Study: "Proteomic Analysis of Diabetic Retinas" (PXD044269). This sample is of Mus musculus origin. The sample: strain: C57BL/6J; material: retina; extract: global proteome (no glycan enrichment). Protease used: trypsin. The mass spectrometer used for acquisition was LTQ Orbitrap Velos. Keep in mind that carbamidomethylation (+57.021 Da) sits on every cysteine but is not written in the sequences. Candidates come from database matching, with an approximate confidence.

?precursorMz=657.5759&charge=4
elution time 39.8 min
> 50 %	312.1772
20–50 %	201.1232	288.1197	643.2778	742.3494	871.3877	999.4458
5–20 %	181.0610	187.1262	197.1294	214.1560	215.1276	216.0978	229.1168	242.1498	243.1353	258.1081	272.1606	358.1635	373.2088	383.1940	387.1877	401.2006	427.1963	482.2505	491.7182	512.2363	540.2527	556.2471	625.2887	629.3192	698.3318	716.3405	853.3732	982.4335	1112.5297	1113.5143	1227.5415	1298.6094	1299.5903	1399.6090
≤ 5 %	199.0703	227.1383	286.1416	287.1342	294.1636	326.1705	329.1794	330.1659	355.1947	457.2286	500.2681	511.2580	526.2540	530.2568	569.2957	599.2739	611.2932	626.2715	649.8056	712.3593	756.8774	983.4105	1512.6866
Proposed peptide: TAVDLESLASQLTADLQEVSEDHR
ID confidence: confident
PTMs: none | Precursor error: +0.9 ppm | Explained intensity: 75% | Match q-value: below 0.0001 | Protein's organism: Mus musculus | Precursor neutral mass: 2626.274 Da
Matched peaks:
ion	m/z
int SL	201.1232
int QL-CO	214.1560
int SQ	216.0978
int DL	229.1168
int QL	242.1498
int LE	243.1353
int QE	258.1081
b3	272.1606
int AVD	286.1416
int ASQ	287.1342
int TAD	288.1197
y2	312.1772
int SQL	329.1794
int LES	330.1659
b4	387.1877
int ESLA	401.2006
y3	427.1963
int VDLE	457.2286
y8-NH3++	491.7182
b5	500.2681
y4	556.2471
b6-H2O	611.2932
b6	629.3192
y5	643.2778
y11++	649.8056
b7-H2O	698.3318
b7	716.3405
y6	742.3494
y13++	756.8774
y7-H2O	853.3732
y7	871.3877
y8-NH3	982.4335
y8	999.4458
y9	1112.5297
y10	1227.5415
y11	1298.6094